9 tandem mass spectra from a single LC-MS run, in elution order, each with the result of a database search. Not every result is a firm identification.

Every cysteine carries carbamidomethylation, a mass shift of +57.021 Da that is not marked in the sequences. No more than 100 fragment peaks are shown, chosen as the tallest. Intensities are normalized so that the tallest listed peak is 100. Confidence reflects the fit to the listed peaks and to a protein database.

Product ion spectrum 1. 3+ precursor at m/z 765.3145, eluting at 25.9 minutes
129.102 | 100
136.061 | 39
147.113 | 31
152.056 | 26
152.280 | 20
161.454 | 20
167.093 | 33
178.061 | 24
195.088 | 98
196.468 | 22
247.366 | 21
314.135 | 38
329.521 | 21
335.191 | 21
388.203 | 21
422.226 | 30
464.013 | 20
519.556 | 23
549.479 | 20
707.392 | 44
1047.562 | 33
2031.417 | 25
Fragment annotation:
147.113 → y1
335.191 → y3
422.226 → y4
707.392 → y7
1047.562 → y10
195.088 → b2
129.102 → y1-H2O
314.135 → b3-H2O
167.093 → a2
Candidate sequences:
1. GHHDDSDEDAS(+79.97)PDKTALSSTK at M+1, leaning, 65%
2. GHHDDS(+79.97)DEDASPDKTALSSTK at M+1, doubtful, 25%
These differ only in where the modification sits.
Protein: Centrosome-associated protein 350 (Cep350, E9Q309); Neutral mass: 2292.922 Da (M+1 peak)

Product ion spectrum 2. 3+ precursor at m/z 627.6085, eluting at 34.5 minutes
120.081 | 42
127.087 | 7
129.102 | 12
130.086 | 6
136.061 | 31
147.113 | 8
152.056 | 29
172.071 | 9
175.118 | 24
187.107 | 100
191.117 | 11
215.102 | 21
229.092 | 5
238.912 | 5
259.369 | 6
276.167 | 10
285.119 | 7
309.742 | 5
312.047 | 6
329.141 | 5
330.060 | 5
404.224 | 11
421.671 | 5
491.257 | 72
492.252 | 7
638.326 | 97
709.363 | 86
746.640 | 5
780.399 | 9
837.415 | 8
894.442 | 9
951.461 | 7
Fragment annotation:
175.118 → y1
276.167 → y2
404.224 → y3
491.257 → y4
638.326 → y5
709.363 → y6
780.399 → y7
837.415 → y8
894.442 → y9
951.461 → y10
215.102 → b2
187.107 → a2
172.071 → int GN
229.092 → int GGN
120.081 → imm. F
Candidate sequences:
1. DVGGNN(+0.98)GGSGNGGGAAFSQTR, tentative, 40%
2. DVGGNNGGSGN(+0.98)GGGAAFSQTR, tentative, 40%
3. DVGGN(+0.98)NGGSGNGGGAAFSQTR, doubtful, 5%
Protein: Transcription factor Sp1 (Sp1, O89090); Neutral mass: 1879.804 Da

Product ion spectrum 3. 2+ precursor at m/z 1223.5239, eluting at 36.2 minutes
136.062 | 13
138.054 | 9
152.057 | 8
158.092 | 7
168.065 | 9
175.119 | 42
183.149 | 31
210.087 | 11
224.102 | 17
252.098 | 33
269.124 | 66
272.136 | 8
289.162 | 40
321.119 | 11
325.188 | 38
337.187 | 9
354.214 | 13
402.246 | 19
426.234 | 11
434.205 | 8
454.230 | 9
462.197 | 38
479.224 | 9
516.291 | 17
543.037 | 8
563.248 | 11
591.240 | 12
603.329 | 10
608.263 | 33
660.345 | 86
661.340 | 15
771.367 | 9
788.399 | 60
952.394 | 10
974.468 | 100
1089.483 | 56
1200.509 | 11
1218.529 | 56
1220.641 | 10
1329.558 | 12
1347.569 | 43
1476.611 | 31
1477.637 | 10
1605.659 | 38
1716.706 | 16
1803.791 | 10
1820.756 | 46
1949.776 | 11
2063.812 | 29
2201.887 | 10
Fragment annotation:
175.119 → y1
289.162 → y2
402.246 → y3
516.291 → y4
603.329 → y5
660.345 → y6
788.399 → y7
974.468 → y9
1089.483 → y10
1218.529 → y11
1347.569 → y12
1476.611 → y13
1605.659 → y14
1820.756 → y16
1949.776 → y17
2063.812 → y18
269.124 → b3
158.092 → y1-NH3
272.136 → y2-NH3
771.367 → y7-NH3
1200.509 → y11-H2O
1329.558 → y12-H2O
1716.706 → y15-NH3
252.098 → b3-NH3
479.224 → b5-NH3
608.263 → b6-NH3
952.394 → b9-NH3
325.188 → int PLN
454.230 → int PLNE
Candidate sequences:
1. NGPLNESQEEEEDGEQGSNLNR at M+1, confident, 99%
Mods: none; Protein: Serine/threonine-protein kinase TAO3 (Taok3, Q8BYC6); Neutral mass: 2445.033 Da (M+1 peak); Order not shown by the fragments: N1-P3, S7-Q8, G14-E15

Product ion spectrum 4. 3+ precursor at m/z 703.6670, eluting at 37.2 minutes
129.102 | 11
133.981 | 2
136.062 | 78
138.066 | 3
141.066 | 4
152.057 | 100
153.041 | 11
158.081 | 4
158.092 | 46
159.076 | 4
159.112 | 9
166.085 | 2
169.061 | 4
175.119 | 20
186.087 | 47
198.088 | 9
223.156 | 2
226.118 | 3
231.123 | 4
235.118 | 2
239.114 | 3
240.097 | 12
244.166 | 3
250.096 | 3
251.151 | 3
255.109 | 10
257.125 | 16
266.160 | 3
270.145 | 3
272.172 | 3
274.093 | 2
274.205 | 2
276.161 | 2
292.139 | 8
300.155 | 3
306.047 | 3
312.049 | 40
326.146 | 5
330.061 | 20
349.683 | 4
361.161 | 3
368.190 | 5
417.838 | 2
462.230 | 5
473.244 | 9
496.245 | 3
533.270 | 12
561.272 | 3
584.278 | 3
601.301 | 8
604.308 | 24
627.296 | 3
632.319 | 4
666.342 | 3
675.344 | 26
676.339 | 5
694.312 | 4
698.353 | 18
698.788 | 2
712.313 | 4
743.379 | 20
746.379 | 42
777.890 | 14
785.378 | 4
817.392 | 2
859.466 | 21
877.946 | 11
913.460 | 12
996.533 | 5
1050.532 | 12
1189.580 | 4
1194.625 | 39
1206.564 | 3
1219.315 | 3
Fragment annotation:
175.119 → y1
462.230 → y4
533.270 → y5
604.308 → y6
675.344 → y7
746.379 → y8
859.466 → y9
996.533 → y10
1194.625 → y12
666.342 → y13^2
743.379 → y15^2
186.087 → b2
257.125 → b3
777.890 → y16-H3PO4^2
877.946 → y18-H3PO4^2
913.460 → y19-H3PO4^2
169.061 → b2-NH3
239.114 → b3-H2O
240.097 → b3-NH3
326.146 → b4-H2O
817.392 → b9-H3PO4
158.092 → a2
141.066 → int AS-H2O
159.076 → int AS
223.156 → int HL-CO
235.118 → int HP
251.151 → int HL
292.139 → int PGH
627.296 → int PGHPTH
Candidate sequences:
1. NAASLS(+79.97)PGHPTHLAAAASAER, confident, 99%
Mods: phosphorylation on S6; Protein: Nuclear receptor corepressor 1 (Ncor1, Q60974); Neutral mass: 2107.979 Da; Order not shown by the fragments: N1-A2, S4-S6, P7-G8, P10-T11, S18-E20

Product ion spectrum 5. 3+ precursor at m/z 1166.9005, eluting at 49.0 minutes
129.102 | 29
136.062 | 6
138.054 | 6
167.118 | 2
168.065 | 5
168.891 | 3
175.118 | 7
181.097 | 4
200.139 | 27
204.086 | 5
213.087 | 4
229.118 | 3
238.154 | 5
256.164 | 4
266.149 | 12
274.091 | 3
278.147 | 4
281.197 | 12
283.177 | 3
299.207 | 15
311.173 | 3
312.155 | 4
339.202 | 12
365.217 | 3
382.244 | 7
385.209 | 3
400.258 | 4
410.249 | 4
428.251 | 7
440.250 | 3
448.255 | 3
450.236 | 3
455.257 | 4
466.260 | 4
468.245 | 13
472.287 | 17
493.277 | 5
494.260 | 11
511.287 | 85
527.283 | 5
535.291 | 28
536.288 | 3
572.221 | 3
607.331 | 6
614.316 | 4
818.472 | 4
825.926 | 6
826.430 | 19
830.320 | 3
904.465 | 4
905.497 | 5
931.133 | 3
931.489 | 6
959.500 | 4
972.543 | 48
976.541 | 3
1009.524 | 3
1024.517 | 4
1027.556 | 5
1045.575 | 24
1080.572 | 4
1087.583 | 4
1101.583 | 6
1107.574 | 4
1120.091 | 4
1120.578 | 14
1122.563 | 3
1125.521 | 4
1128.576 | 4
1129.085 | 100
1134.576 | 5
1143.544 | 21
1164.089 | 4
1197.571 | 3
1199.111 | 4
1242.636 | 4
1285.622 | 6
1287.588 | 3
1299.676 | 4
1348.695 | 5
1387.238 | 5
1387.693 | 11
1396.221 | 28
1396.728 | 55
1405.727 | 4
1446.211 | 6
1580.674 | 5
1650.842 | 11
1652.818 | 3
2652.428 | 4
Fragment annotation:
175.118 → y1
472.287 → y4
972.543 → y9
1087.583 → y10
1650.842 → y17
825.926 → y17^2
1080.572 → y21^2
1129.085 → y22^2
200.139 → b2
299.207 → b3
428.251 → b4
455.257 → y4-NH3
535.291 → y10-H2O^2
614.316 → y12-H2O^2
1285.622 → y13-NH3
959.500 → y19-NH3^2
1120.091 → y22-H2O^2
1120.578 → y22-NH3^2
1199.111 → y24-H3PO4^2
1242.636 → y25-H3PO4^2
1387.693 → y27-H2O^2
1396.221 → y28-H3PO4^2
281.197 → b3-H2O
511.287 → b5-H3PO4
818.472 → b8-H3PO4
905.497 → b9-H3PO4
976.541 → b10-H3PO4
1143.544 → b11-H3PO4
400.258 → a4
229.118 → int VE
440.250 → int QTLP
607.331 → int PPQQR
826.430 → y17^2 iso1
1396.728 → y28-H3PO4^2 iso1
Candidate sequences:
1. AKVET(+79.97)PPLSAS(+79.97)PPQQRPPGPGTGDSAQTLPSLR at M+1, fairly confident, 90%
Mods: phosphorylation on T5 and phosphorylation on S11; Protein: TSC22 domain family protein 4 (Tsc22d4, Q9EQN3); Neutral mass: 3497.680 Da (M+1 peak); Order not shown by the fragments: A1-K2, T5-S11, P13-R16, P17-G23, S25-L29, P30-L32

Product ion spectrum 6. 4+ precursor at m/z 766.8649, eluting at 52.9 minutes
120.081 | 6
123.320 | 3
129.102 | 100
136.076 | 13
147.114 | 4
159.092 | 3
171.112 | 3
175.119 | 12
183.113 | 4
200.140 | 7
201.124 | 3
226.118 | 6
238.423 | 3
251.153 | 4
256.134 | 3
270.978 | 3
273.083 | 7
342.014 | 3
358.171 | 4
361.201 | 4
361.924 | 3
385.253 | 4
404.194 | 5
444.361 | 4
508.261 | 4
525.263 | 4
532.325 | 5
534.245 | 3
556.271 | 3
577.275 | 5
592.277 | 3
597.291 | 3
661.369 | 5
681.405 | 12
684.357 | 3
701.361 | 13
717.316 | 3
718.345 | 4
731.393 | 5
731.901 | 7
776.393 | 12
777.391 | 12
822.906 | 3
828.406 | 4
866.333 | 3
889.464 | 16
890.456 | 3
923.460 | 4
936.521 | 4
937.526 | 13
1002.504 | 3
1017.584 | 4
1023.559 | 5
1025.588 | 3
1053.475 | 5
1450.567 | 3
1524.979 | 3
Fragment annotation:
175.119 → y1
385.253 → y3
532.325 → y4
661.369 → y5
776.393 → y6
1017.584 → y8
200.140 → b2
183.113 → b2-NH3
120.081 → imm. F
136.076 → imm. Y
777.391 → y6 iso1
Candidate sequences:
1. AKPVRDEYEY(+79.97)VSDDGELKIDEFPIR at M+1, doubtful, 30%
2. AKPVRDEY(+79.97)EYVSDDGELKIDEFPIR at M+1, doubtful, 30%
3. AKPVRDEYEYVS(+79.97)DDGELKIDEFPIR at M+1, doubtful, 30%
These differ only in where the modification sits.
Protein: Lysine-specific demethylase PHF2 (Phf2, Q9WTU0); Neutral mass: 3063.430 Da (M+1 peak)

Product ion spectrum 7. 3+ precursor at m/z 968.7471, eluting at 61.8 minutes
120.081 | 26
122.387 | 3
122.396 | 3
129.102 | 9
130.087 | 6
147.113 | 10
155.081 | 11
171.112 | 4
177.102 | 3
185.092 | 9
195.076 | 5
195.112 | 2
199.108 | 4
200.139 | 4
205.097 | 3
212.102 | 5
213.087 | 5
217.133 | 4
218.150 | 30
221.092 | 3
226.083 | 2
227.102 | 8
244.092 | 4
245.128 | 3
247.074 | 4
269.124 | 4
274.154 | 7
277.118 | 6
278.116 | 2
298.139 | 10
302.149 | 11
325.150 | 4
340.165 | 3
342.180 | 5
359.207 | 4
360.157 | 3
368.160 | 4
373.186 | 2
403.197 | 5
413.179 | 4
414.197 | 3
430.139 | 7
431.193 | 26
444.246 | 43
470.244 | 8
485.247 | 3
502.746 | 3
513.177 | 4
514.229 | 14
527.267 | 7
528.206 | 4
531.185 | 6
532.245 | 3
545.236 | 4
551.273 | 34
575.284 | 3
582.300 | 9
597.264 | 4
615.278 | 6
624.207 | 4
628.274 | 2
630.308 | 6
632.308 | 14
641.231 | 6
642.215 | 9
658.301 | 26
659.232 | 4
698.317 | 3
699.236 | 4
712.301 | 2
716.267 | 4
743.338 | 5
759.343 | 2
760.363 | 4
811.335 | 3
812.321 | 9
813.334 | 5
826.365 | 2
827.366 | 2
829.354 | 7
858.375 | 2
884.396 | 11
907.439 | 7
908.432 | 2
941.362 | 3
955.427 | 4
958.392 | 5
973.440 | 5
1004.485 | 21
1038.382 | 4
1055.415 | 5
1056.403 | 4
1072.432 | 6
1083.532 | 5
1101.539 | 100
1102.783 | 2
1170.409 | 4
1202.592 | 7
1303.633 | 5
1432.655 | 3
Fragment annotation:
147.113 → y1
218.150 → y2
444.246 → y4
575.284 → y5
632.308 → y6
760.363 → y7
907.439 → y8
1004.485 → y9
502.746 → y9^2
1101.539 → y10
551.273 → y10^2
1202.592 → y11
1303.633 → y12
247.074 → b2
1170.409 → b10
129.102 → y1-H2O
130.087 → y1-NH3
200.139 → y2-H2O
615.278 → y6-NH3
743.338 → y7-NH3
1083.532 → y10-H2O
430.139 → b4-H3PO4
531.185 → b5-H3PO4
716.267 → b7-H3PO4
829.354 → b8-H3PO4
958.392 → b9-H3PO4
1072.432 → b10-H3PO4
155.081 → int PG
171.112 → int GI
177.102 → int GF-CO
195.112 → int PP
199.108 → int TP
205.097 → int GF
212.102 → int NP
217.133 → int PF-CO
226.083 → int EN-H2O
227.102 → int PE
244.092 → int EN
245.128 → int PF
269.124 → int NPG
277.118 → int FE
298.139 → int PEA
302.149 → int PGF
342.180 → int PPF
373.186 → int PFQ
414.197 → int GIEN
431.193 → int PGFE
658.301 → int PPFQGM
120.081 → imm. F
Candidate sequences:
1. MDS(+79.97)NTQGIENPGFETTPPFQGMPEAK at M+1, leaning, 80%
2. MDSNT(+79.97)QGIENPGFETTPPFQGMPEAK at M+1, doubtful, 20%
These differ only in where the modification sits.
Protein: V-type immunoglobulin domain-containing suppressor of T-cell activation (Vsir, Q9D659); Neutral mass: 2903.219 Da (M+1 peak)

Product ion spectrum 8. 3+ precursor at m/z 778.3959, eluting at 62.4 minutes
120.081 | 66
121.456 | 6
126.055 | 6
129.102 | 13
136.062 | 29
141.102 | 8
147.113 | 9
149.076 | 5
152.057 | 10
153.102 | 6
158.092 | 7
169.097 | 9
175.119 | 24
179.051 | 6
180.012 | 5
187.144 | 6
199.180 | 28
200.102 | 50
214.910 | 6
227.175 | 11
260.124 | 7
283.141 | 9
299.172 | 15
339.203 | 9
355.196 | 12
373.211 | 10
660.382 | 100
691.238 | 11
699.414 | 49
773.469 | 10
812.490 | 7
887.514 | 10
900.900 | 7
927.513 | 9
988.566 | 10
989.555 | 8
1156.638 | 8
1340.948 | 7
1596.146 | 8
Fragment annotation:
175.119 → y1
660.382 → y5
773.469 → y6
887.514 → y7
988.566 → y8
1156.638 → y10
227.175 → b2
158.092 → y1-NH3
199.180 → a2
141.102 → int PA-CO
169.097 → int PA
283.141 → int NPA
339.203 → int PLQ
120.081 → imm. F
Candidate sequences:
1. LLSAT(+79.97)PPSSQNPATNIPLQFR at M+1, tentative, 40%
2. LLS(+79.97)ATPPSSQNPATNIPLQFR at M+1, doubtful, 20%
3. LLSATPPSS(+79.97)QNPATNIPLQFR at M+1, doubtful, 15%
4. LLSATPPS(+79.97)SQNPATNIPLQFR at M+1, doubtful, 15%
These differ only in where the modification sits.
Protein: Neutrophilic granule protein (Ngp, O08692); Neutral mass: 2332.166 Da (M+1 peak)

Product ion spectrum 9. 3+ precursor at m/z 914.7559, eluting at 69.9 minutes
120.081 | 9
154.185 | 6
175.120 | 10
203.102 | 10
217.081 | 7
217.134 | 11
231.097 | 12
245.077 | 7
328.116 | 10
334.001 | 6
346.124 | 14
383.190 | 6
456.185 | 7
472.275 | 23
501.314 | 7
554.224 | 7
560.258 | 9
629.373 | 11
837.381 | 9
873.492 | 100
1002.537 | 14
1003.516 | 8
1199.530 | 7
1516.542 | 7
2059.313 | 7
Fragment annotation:
175.120 → y1
501.314 → y4
629.373 → y5
873.492 → y7
1002.537 → y8
231.097 → b2
346.124 → b3
560.258 → b5
328.116 → b3-H2O
203.102 → a2
217.081 → int DT
245.077 → int ED
120.081 → imm. F
Candidate sequences:
1. TEDTLQMDVQS(+79.97)PSNLEPFQNVLR at M+1, leaning, 70%
2. TEDTLQMDVQSPS(+79.97)NLEPFQNVLR at M+1, doubtful, 15%
These differ only in where the modification sits.
Protein: Nesprin-2 (Syne2, Q6ZWQ0); Neutral mass: 2741.246 Da (M+1 peak)

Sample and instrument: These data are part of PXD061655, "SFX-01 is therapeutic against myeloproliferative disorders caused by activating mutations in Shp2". Taxonomy: Mus musculus. Sample conditions: material: CD11b+ myeloid bone marrow cells; genotype: Ptpn11 D61G heterozygous; time: 2 h; medium: serum-free medium; extract: TiO2-enriched phosphopeptides. The proteins underwent trypsin digestion. Instrument used: Q Exactive.